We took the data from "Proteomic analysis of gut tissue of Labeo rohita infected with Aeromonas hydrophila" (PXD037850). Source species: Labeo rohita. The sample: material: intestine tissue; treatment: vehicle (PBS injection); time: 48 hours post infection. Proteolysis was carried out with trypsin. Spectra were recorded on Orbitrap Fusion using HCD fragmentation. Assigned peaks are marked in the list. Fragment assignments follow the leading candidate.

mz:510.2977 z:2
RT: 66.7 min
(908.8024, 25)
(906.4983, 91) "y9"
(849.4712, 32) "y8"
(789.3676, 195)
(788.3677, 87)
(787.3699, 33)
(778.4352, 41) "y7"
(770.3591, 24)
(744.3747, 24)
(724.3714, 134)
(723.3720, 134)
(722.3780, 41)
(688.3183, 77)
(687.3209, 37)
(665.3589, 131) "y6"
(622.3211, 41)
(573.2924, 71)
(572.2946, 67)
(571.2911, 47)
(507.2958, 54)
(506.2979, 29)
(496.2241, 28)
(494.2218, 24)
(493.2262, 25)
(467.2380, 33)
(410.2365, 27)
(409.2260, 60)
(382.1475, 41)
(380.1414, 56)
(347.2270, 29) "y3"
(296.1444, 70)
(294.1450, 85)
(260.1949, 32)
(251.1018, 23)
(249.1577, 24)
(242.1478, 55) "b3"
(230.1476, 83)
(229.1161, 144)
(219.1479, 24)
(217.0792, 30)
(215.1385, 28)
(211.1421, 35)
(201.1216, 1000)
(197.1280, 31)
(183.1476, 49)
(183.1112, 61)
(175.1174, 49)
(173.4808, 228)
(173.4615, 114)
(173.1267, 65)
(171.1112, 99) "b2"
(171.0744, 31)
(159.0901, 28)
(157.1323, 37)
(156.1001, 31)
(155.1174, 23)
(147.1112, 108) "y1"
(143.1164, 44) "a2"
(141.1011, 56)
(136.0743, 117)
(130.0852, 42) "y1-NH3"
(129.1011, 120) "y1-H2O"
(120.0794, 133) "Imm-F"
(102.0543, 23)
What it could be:
1) LGAIGNFLSK | 98%
Modified residues: none | Chemical formula: C47H78N12O13 | Monoisotopic mass: 1018.5811 Da | Precursor mass error: -0.3 ppm | Bond coverage: 6 of 9 | Measured neutral mass: 1018.581 Da